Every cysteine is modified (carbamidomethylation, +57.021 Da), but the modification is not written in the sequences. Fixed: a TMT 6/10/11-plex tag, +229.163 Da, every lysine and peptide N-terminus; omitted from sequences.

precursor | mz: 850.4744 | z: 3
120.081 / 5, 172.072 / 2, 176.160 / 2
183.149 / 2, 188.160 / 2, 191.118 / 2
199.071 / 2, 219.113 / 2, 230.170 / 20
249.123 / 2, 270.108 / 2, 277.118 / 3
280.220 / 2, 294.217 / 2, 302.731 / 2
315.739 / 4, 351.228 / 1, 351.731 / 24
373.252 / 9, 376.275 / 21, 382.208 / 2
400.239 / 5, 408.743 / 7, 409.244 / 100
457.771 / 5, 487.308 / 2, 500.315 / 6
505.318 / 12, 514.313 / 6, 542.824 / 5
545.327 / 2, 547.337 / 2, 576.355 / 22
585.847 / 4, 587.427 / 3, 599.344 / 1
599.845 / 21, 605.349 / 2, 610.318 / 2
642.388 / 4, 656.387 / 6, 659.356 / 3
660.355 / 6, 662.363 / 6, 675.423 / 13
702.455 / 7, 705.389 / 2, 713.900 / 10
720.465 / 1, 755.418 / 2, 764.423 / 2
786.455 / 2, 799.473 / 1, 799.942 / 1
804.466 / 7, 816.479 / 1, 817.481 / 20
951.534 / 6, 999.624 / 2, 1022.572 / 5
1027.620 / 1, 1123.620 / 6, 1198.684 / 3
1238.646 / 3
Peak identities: 120.08 imm F; 172.07 GN internal; 191.12 AF-CO internal; 219.11 AF internal; 230.17 whole tag; 249.12 FE-CO internal; 277.12 FE internal; 294.22 b1 2+; 351.73 b2 2+; 376.28 y1; 382.21 PIGN internal; 400.24 b3-H2O 2+; 409.24 b3 2+; 457.77 b4 2+; 487.31 y2-H2O; 505.32 y2; 514.31 b5 2+; 542.82 b6 2+; 576.36 y3; 587.43 b1; 599.85 b7 2+; 610.32 PIGNLN(deam) internal; 656.39 b8 2+; 675.42 y4; 702.46 b2; 705.39 b9-NH3 2+; 713.90 b9 2+; 755.42 b10-H2O 2+; 764.42 b10 2+; 786.46 y5-H2O; 799.47 b3-H2O; 799.94 b11 2+; 804.47 y5; 817.48 b3; 951.53 y6; 999.62 a5; 1022.57 y7; 1027.62 b5; 1123.62 y8; 1198.68 b7; 1238.65 y9
Match: KDDPIGNLN(deam)TAFEVAEK
How sure: 0.99
Alternative assignments: nothing close
PTMs: deamidation on N9
Chemical formula: C105[13C]12H188N23[15N]3O36
Monoisotopic mass: 2548.3993 Da
Precursor error: +0.8 ppm
Matched intensity: 84%
Protein: Alpha-actinin-3 (Actn3, O88990)
Protein's organism: Mus musculus
Neutral mass: 2548.401 Da

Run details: The sample material stems from Mus musculus. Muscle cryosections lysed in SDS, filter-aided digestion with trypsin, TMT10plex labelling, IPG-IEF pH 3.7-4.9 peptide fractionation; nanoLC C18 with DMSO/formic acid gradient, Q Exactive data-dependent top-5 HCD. Proteins were proteolysed with trypsin. MS2 spectra: HCD, acquired on Q Exactive.